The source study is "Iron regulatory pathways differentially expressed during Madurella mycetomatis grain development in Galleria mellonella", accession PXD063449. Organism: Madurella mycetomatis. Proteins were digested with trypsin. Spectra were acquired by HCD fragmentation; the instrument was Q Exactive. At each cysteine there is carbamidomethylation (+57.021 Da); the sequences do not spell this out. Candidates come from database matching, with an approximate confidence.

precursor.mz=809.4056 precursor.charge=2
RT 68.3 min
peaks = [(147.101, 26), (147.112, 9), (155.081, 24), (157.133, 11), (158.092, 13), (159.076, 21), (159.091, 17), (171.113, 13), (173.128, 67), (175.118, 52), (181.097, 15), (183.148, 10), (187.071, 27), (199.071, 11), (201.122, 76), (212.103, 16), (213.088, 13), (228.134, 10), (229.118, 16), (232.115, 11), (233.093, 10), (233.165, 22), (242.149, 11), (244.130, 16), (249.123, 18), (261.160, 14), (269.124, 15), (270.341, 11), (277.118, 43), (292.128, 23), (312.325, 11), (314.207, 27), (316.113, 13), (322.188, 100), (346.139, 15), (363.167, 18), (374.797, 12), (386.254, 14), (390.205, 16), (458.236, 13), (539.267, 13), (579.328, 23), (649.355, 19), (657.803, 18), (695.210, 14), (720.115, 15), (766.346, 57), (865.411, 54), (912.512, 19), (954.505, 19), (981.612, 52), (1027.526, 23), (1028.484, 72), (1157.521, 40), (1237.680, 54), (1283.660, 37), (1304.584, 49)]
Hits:
- SLIFEYVNNTDFR (confidence 90%)
Calculated mass: 1616.7835 Da; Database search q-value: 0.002; Precursor neutral mass: 1616.797 Da
Peak assignments: y1-NH3 at 158.092 | a2 at 173.128 | y1 at 175.118 | b2 at 201.122 | int(IF-CO) at 233.165 | int(FE-CO) at 249.123 | int(IF) at 261.160 | int(FE) at 277.118 | b3 at 314.207 | y2 at 322.188 | y6 at 766.346 | y7 at 865.411 | y8 at 1028.484 | y9 at 1157.521 | y10 at 1304.584